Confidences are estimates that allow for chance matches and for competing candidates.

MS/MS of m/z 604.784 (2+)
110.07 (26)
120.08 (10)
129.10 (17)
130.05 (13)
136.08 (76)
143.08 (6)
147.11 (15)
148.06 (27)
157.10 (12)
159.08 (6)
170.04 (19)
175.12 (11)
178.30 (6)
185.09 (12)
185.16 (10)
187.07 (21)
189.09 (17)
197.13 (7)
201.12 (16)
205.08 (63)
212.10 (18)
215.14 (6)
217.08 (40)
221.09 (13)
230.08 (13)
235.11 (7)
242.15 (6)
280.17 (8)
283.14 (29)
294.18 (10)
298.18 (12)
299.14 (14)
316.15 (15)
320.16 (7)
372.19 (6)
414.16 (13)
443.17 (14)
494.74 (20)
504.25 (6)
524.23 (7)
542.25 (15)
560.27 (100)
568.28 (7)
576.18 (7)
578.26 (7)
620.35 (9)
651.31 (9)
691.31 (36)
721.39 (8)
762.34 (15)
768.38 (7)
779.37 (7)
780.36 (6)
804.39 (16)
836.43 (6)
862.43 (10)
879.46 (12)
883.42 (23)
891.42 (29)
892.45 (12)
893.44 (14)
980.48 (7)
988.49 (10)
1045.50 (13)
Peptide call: YGPSLMPGGSDK - 90%
PTMs: none
Elemental formula: C52H81N13O18S
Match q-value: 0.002
Measured neutral mass: 1207.553 Da
Order not fixed by the main ion series: P7-D11
Explained peaks: 147.11 = y1+ | 560.27 = y6+ | 691.31 = y7+ | 804.39 = y8+ | 891.42 = y9+ | 494.74 = y10++ | 1045.50 = y11+ | 221.09 = b2+ | 129.10 = y1-H2O+ | 212.10 = internal PGG | 280.17 = internal PSL-H2O | 298.18 = internal PSL | 414.16 = internal PGGSD | 136.08 = immonium Y

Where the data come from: The proteins had been digested by trypsin. MS/MS acquired on Orbitrap Fusion Lumos.